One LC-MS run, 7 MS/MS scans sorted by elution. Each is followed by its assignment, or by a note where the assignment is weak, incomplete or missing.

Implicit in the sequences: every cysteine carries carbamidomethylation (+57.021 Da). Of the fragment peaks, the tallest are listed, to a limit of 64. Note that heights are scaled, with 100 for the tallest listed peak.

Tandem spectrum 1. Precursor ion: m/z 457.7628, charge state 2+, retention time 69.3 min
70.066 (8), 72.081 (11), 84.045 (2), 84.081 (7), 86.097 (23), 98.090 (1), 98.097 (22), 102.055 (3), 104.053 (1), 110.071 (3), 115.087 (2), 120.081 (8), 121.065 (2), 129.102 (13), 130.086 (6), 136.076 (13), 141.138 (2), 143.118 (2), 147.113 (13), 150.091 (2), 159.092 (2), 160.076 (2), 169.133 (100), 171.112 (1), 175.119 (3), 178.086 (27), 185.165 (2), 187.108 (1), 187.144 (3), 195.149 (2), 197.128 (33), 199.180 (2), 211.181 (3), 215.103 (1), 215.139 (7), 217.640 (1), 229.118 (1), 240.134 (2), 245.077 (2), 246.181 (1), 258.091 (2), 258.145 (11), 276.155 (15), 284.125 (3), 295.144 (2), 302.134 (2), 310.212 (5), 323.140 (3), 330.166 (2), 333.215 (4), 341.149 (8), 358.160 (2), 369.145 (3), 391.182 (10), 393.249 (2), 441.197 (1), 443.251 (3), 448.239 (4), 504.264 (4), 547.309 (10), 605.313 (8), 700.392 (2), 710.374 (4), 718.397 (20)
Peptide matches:
1. [+26.0157]-AVLTIDEK (probable)
Assigned peaks:
70.066 8 a1
72.081 11 immonium V
84.045 2 immonium E-H2O
84.081 7 immonium K-NH3
86.097 23 immonium L/I
98.090 1 ?
98.097 22 ?
102.055 3 immonium E
104.053 1 ?
110.071 3 ?
115.087 2 ?
120.081 8 ?
121.065 2 ?
129.102 13 y1-H2O
130.086 6 y1-NH3
136.076 13 ?
141.138 2 ?
143.118 2 ?
147.113 13 y1
150.091 2 ?
159.092 2 ?
160.076 2 ?
169.133 100 a2
171.112 1 ?
175.119 3 ?
178.086 27 ?
185.165 2 ?
187.108 1 ?
187.144 3 int. LT-CO
195.149 2 ?
197.128 33 b2
199.180 2 ?
211.181 3 ?
215.103 1 ?
215.139 7 int. LT
217.640 1 ?
229.118 1 int. ID
240.134 2 ?
245.077 2 int. DE
246.181 1 ?
258.091 2 ?
258.145 11 y2-H2O
276.155 15 y2
284.125 3 ?
295.144 2 ?
302.134 2 ?
310.212 5 b3
323.140 3 ?
330.166 2 int. TID
333.215 4 ?
341.149 8 ?
358.160 2 int. IDE
369.145 3 ?
391.182 10 y3
393.249 2 b4-H2O
441.197 1 ?
443.251 3 int. LTID
448.239 4 ?
504.264 4 y4
547.309 10 ?
605.313 8 y5
700.392 2 y6-H2O
710.374 4 ?
718.397 20 y6

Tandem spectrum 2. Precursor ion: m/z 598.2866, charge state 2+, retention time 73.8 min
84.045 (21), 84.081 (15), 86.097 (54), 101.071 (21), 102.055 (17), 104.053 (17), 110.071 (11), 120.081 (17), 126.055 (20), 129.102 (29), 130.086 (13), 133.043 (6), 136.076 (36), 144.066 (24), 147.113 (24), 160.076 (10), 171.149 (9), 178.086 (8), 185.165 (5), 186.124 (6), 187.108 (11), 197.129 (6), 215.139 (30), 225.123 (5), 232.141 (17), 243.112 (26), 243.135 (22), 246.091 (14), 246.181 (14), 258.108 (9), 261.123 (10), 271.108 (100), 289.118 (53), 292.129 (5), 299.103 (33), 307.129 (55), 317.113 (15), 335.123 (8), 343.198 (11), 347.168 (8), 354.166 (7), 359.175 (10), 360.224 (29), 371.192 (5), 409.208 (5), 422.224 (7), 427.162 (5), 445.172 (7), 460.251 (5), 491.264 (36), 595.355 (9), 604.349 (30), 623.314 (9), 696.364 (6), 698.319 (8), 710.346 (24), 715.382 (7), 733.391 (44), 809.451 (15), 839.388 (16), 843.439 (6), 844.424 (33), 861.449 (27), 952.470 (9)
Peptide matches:
1. [+42.0106]-EYQELMNVK (likely)
Assigned peaks:
84.045 21 immonium E-H2O
84.081 15 immonium K-NH3
86.097 54 immonium L/I
101.071 21 immonium Q
102.055 17 immonium E
104.053 17 immonium M
110.071 11 ?
120.081 17 ?
126.055 20 ?
129.102 29 y1-H2O
130.086 13 y1-NH3
133.043 6 ?
136.076 36 immonium Y
144.066 24 a1
147.113 24 y1
160.076 10 ?
171.149 9 ?
178.086 8 ?
185.165 5 ?
186.124 6 ?
187.108 11 ?
197.129 6 ?
215.139 30 int. EL-CO
225.123 5 int. EL-H2O
232.141 17 ?
243.112 26 ?
243.135 22 int. EL
246.091 14 int. MN
246.181 14 y2
258.108 9 int. QE
261.123 10 ?
271.108 100 ?
289.118 53 ?
292.129 5 int. YQ
299.103 33 ?
307.129 55 a2
317.113 15 b2-H2O
335.123 8 b2
343.198 11 y3-NH3
347.168 8 ?
354.166 7 ?
359.175 10 int. LMN
360.224 29 y3
371.192 5 int. QEL
409.208 5 ?
422.224 7 y7-H2O++
427.162 5 ?
445.172 7 b3-H2O
460.251 5 ?
491.264 36 y4
595.355 9 ?
604.349 30 y5
623.314 9 ?
696.364 6 ?
698.319 8 ?
710.346 24 ?
715.382 7 y6-H2O
733.391 44 y6
809.451 15 ?
839.388 16 ?
843.439 6 y7-H2O
844.424 33 y7-NH3
861.449 27 y7
952.470 9 ?

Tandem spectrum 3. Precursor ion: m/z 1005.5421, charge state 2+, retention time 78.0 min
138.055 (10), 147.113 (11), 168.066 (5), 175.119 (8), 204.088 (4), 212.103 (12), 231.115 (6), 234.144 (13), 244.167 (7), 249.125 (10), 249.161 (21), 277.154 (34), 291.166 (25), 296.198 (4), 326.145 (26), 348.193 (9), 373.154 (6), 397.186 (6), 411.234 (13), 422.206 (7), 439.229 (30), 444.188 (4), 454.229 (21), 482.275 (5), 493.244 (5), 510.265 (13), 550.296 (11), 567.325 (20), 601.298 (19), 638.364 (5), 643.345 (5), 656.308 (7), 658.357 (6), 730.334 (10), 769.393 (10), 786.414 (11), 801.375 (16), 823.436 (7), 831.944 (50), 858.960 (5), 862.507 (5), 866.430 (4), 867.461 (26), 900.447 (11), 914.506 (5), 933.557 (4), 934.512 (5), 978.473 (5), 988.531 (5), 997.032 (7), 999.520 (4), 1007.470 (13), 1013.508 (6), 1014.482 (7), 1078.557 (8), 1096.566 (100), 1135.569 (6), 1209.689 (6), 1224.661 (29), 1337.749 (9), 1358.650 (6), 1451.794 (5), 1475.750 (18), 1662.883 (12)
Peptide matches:
1. YLAPNNLKPVVAEFYGSK (confident)
Assigned peaks:
138.055 10 ?
147.113 11 y1
168.066 5 ?
175.119 8 ?
204.088 4 ?
212.103 12 int. PN
231.115 6 ?
234.144 13 y2
244.167 7 ?
249.125 10 ?
249.161 21 a2
277.154 34 b2
291.166 25 y3
296.198 4 int. PVV
326.145 26 int. PNN
348.193 9 b3
373.154 6 ?
397.186 6 int. APNN
411.234 13 ?
422.206 7 ?
439.229 30 int. PNNL
444.188 4 ?
454.229 21 y4
482.275 5 ?
493.244 5 ?
510.265 13 ?
550.296 11 ?
567.325 20 int. PNNLK
601.298 19 y5
638.364 5 ?
643.345 5 int. PVVAEF
656.308 7 b6-NH3
658.357 6 ?
730.334 10 y6
769.393 10 b7-NH3
786.414 11 b7
801.375 16 y7
823.436 7 y15-NH3++
831.944 50 y15++
858.960 5 ?
862.507 5 ?
866.430 4 ?
867.461 26 y16++
900.447 11 y8
914.506 5 b8
933.557 4 ?
934.512 5 ?
978.473 5 ?
988.531 5 ?
997.032 7 p-NH3++
999.520 4 y9
1007.470 13 ?
1013.508 6 ?
1014.482 7 ?
1078.557 8 y10-H2O
1096.566 100 y10
1135.569 6 ?
1209.689 6 b11
1224.661 29 y11
1337.749 9 y12
1358.650 6 ?
1451.794 5 y13
1475.750 18 ?
1662.883 12 y15

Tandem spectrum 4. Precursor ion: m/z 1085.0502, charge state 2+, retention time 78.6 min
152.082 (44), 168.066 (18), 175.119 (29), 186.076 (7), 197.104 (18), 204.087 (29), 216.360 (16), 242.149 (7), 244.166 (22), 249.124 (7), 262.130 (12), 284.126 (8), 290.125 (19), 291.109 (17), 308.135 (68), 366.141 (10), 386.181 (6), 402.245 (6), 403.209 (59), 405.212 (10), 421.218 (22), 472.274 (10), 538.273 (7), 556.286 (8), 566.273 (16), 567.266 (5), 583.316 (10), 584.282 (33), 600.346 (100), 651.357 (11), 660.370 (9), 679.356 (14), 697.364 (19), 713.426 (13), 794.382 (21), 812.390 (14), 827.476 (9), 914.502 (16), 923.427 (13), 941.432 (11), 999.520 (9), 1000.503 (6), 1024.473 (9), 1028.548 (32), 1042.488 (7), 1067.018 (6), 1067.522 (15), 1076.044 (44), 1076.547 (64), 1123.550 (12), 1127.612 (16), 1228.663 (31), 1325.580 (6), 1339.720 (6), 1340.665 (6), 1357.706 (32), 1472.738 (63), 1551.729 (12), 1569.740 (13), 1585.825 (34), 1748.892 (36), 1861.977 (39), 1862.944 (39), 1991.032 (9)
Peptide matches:
1. [+42.0106]-HQLYIDETVNSNIPTNLR (likely)
Assigned peaks:
152.082 44 a1
168.066 18 ?
175.119 29 y1
186.076 7 ?
197.104 18 ?
204.087 29 ?
216.360 16 ?
242.149 7 int. QL
244.166 22 ?
249.124 7 ?
262.130 12 ?
284.126 8 ?
290.125 19 b2-H2O
291.109 17 b2-NH3
308.135 68 b2
366.141 10 ?
386.181 6 ?
402.245 6 y3
403.209 59 b3-H2O
405.212 10 int. QLY
421.218 22 b3
472.274 10 ?
538.273 7 ?
556.286 8 a4
566.273 16 b4-H2O
567.266 5 b4-NH3
583.316 10 y5-NH3
584.282 33 b4
600.346 100 y5
651.357 11 ?
660.370 9 ?
679.356 14 y12++
697.364 19 b5
713.426 13 y6
794.382 21 b6-H2O
812.390 14 b6
827.476 9 y7
914.502 16 y8
923.427 13 b7-H2O
941.432 11 b7
999.520 9 ?
1000.503 6 ?
1024.473 9 b8-H2O
1028.548 32 y9
1042.488 7 b8
1067.018 6 ?
1067.522 15 ?
1076.044 44 p-H2O++
1076.547 64 p-NH3++
1123.550 12 b9-H2O
1127.612 16 y10
1228.663 31 y11
1325.580 6 b11-NH3
1339.720 6 ?
1340.665 6 y12-NH3
1357.706 32 y12
1472.738 63 y13
1551.729 12 b13-H2O
1569.740 13 b13
1585.825 34 y14
1748.892 36 y15
1861.977 39 y16
1862.944 39 ?
1991.032 9 ?

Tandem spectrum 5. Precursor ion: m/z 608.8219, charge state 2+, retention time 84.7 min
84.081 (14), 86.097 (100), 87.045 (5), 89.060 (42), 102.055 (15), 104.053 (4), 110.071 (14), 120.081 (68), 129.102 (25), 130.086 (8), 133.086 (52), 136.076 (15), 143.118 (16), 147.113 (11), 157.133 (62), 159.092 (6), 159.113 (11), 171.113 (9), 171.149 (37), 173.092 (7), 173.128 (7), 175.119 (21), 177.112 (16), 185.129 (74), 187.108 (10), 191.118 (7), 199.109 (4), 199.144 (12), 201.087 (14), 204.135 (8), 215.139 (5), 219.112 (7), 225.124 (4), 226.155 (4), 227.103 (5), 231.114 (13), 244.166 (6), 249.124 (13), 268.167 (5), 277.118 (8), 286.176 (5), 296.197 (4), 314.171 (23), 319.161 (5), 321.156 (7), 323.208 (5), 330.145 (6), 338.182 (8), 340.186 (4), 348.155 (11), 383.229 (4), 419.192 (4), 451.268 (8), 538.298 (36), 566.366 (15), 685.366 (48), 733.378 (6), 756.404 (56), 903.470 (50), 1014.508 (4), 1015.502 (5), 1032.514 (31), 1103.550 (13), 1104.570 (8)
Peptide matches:
1. LAEFAFSLYR (confident)
Assigned peaks:
84.081 14 ?
86.097 100 immonium L/I
87.045 5 ?
89.060 42 ?
102.055 15 immonium E
104.053 4 ?
110.071 14 ?
120.081 68 immonium F
129.102 25 ?
130.086 8 ?
133.086 52 ?
136.076 15 immonium Y
143.118 16 ?
147.113 11 ?
157.133 62 a2
159.092 6 ?
159.113 11 ?
171.113 9 ?
171.149 37 ?
173.092 7 int. AE-CO
173.128 7 ?
175.119 21 y1
177.112 16 ?
185.129 74 b2
187.108 10 ?
191.118 7 int. FA-CO
199.109 4 ?
199.144 12 ?
201.087 14 int. AE
204.135 8 ?
215.139 5 ?
219.112 7 int. FA
225.124 4 ?
226.155 4 ?
227.103 5 ?
231.114 13 ?
244.166 6 ?
249.124 13 int. EF-CO
268.167 5 ?
277.118 8 int. EF
286.176 5 a3
296.197 4 ?
314.171 23 b3
319.161 5 ?
321.156 7 y2-NH3
323.208 5 ?
330.145 6 int. AEF-H2O
338.182 8 y2
340.186 4 ?
348.155 11 int. AEF
383.229 4 ?
419.192 4 int. AEFA
451.268 8 y3
538.298 36 y4
566.366 15 ?
685.366 48 y5
733.378 6 ?
756.404 56 y6
903.470 50 y7
1014.508 4 y8-H2O
1015.502 5 ?
1032.514 31 y8
1103.550 13 y9
1104.570 8 ?

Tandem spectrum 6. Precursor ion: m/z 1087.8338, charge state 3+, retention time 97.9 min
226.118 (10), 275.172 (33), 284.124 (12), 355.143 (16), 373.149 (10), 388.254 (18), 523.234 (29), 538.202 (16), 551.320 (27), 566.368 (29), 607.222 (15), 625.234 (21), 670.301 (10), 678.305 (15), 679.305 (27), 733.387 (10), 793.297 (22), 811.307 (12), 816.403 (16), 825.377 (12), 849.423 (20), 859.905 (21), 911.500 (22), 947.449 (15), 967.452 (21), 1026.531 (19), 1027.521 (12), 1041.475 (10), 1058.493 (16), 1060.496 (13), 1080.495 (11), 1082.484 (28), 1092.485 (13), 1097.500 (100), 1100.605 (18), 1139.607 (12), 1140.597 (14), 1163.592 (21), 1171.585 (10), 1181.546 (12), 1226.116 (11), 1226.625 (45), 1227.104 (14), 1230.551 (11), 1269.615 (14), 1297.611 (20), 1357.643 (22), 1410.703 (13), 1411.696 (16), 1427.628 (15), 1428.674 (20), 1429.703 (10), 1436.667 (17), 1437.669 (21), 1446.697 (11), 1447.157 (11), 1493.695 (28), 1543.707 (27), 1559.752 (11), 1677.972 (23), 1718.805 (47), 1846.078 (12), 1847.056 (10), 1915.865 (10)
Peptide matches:
1. [+42.0106]-DGWHSWPIAHQWPQGPSAVDAAFSWEEK (likely)
Assigned peaks:
226.118 10 ?
275.172 33 ?
284.124 12 ?
355.143 16 ?
373.149 10 a3
388.254 18 ?
523.234 29 ?
538.202 16 b4
551.320 27 ?
566.368 29 ?
607.222 15 b5-H2O
625.234 21 b5
670.301 10 y12++
678.305 15 y5
679.305 27 b11++
733.387 10 ?
793.297 22 b6-H2O
811.307 12 b6
816.403 16 ?
825.377 12 y6
849.423 20 ?
859.905 21 y16++
911.500 22 ?
947.449 15 ?
967.452 21 y8
1026.531 19 ?
1027.521 12 ?
1041.475 10 ?
1058.493 16 ?
1060.496 13 ?
1080.495 11 ?
1082.484 28 y9
1092.485 13 b9
1097.500 100 ?
1100.605 18 ?
1139.607 12 ?
1140.597 14 ?
1163.592 21 ?
1171.585 10 ?
1181.546 12 y10
1226.116 11 ?
1226.625 45 ?
1227.104 14 ?
1230.551 11 ?
1269.615 14 ?
1297.611 20 ?
1357.643 22 ?
1410.703 13 ?
1411.696 16 ?
1427.628 15 ?
1428.674 20 ?
1429.703 10 ?
1436.667 17 y13
1437.669 21 y13 iso1
1446.697 11 ?
1447.157 11 ?
1493.695 28 y14
1543.707 27 b12
1559.752 11 ?
1677.972 23 ?
1718.805 47 y16
1846.078 12 ?
1847.056 10 ?
1915.865 10 ?

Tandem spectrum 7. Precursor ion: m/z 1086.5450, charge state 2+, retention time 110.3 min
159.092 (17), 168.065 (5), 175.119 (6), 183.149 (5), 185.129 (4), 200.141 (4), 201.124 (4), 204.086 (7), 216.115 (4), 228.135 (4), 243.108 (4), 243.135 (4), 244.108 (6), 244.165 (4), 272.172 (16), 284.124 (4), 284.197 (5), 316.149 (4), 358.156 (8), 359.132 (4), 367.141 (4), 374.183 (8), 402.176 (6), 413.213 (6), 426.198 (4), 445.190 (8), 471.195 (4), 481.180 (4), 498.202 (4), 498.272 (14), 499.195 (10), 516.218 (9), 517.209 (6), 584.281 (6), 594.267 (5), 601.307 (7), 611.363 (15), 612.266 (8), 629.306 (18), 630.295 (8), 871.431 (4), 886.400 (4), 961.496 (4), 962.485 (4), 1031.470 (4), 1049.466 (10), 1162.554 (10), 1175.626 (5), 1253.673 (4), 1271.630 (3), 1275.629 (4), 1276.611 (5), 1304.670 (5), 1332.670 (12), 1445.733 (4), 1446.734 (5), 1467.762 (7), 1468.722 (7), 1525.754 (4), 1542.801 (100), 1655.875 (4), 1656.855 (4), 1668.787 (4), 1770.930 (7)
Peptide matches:
1. SAGWN[+0.9840]IPIGLLYCDLPEPR (likely)
2. SAGWNIPIGLLYCDLPEPR via the M+1 peak (unlikely)
The extra dalton could be deamidation or an isotope peak.
Assigned peaks for the leading candidate:
159.092 17 immonium W
168.065 5 ?
175.119 6 y1
183.149 5 ?
185.129 4 ?
200.141 4 ?
201.124 4 ?
204.086 7 ?
216.115 4 int. GW-CO
228.135 4 ?
243.108 4 ?
243.135 4 ?
244.108 6 int. GW
244.165 4 ?
272.172 16 y2
284.124 4 ?
284.197 5 int. IGL
316.149 4 ?
358.156 8 ?
359.132 4 int. GWN[+0.9840]
367.141 4 ?
374.183 8 a4
402.176 6 b4
413.213 6 ?
426.198 4 ?
445.190 8 ?
471.195 4 ?
481.180 4 ?
498.202 4 ?
498.272 14 y4
499.195 10 b5-H2O
516.218 9 ?
517.209 6 b5
584.281 6 ?
594.267 5 ?
601.307 7 ?
611.363 15 ?
612.266 8 b6-H2O
629.306 18 y10-H2O++
630.295 8 b6
871.431 4 ?
886.400 4 y7
961.496 4 ?
962.485 4 ?
1031.470 4 y8-H2O
1049.466 10 y8
1162.554 10 y9
1175.626 5 ?
1253.673 4 ?
1271.630 3 ?
1275.629 4 y10
1276.611 5 ?
1304.670 5 ?
1332.670 12 y11
1445.733 4 y12
1446.734 5 b13
1467.762 7 ?
1468.722 7 ?
1525.754 4 y13-NH3
1542.801 100 y13
1655.875 4 y14
1656.855 4 ?
1668.787 4 ?
1770.930 7 y15

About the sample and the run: Sample species: Homo sapiens. Human fingertip amputations were treated with a silicone finger cap with a reservoir from which wound fluid was collected at regular intervals during regeneration. Wound fluid proteomes were profiled by gel-based LC-MS/MS to characterize four clinically defined regeneration phases (coagulation, hypergranulation, proliferation, epithelialization). Each wound fluid sample was separated on a gel and cut into several regions that were measured separately. enzyme=trypsin. Instrument of acquisition: Q Exactive HF.